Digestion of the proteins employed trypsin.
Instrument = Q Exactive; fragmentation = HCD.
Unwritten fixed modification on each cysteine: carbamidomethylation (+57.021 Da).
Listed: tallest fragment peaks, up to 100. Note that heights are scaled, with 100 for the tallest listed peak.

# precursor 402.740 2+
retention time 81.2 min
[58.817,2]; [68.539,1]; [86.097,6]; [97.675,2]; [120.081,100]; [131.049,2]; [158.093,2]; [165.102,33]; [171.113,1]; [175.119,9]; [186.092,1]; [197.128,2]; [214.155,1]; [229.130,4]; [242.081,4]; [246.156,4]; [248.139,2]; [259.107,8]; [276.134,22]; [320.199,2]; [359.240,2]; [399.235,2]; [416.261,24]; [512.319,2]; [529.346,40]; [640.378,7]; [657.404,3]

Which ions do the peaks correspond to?
mz,ion
175.12,y1 +R
246.16,y2 +A
359.24,y3 +L
416.26,y4 +G
529.35,y5 +I
657.40,y6 +Q
276.13,b2 +FQ
158.09,y1-NH3
229.13,y2-NH3
399.24,y4-NH3
512.32,y5-NH3
640.38,y6-NH3
259.11,b2-NH3
248.14,a2
171.11,internal IG
86.10,Imm-L/I
120.08,Imm-F

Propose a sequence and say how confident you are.
FQIGLAR
ID confidence: very strong